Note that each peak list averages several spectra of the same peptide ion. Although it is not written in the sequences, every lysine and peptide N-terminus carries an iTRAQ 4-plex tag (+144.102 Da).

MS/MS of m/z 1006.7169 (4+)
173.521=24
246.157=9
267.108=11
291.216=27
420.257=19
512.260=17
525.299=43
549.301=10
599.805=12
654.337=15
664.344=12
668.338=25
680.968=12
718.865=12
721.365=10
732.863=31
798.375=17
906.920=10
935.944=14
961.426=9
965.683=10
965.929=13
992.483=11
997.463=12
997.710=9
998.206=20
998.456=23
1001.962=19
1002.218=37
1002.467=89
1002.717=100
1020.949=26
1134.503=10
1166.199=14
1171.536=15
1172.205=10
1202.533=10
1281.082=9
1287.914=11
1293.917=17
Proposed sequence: THEGNNEKHEMSENDINSNNNYDNNKEEK 0.99
PTMs: only the fixed ones
Calculated mass: 4022.8384 Da
Backbone bonds with an ion: 16 of 28
Matched peaks:
173.521=24 = n/a
246.157=9 = b1
267.108=11 = internal HE
291.216=27 = y1
420.257=19 = y2
512.260=17 = b3
525.299=43 = y6++
549.301=10 = y3
599.805=12 = b8++
654.337=15 = n/a
664.344=12 = y8++
668.338=25 = b9++
680.968=12 = b15+++
718.865=12 = n/a
721.365=10 = y9++
732.863=31 = b10++
798.375=17 = b11++
906.920=10 = n/a
935.944=14 = y13++
961.426=9 = n/a
965.683=10 = n/a
965.929=13 = n/a
992.483=11 = y14++
997.463=12 = n/a
997.710=9 = n/a
998.206=20 = n/a
998.456=23 = n/a
1001.962=19 = n/a
1002.218=37 = precursor-H2O++++
1002.467=89 = precursor-NH3++++
1002.717=100 = precursor-NH3++++ isotope
1020.949=26 = b15++
1134.503=10 = b17++
1166.199=14 = n/a
1171.536=15 = y17++
1172.205=10 = n/a
1202.533=10 = n/a
1281.082=9 = n/a
1287.914=11 = n/a
1293.917=17 = n/a

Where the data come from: The sample was sourced from Plasmodium falciparum. Peptide fragmentation: HCD.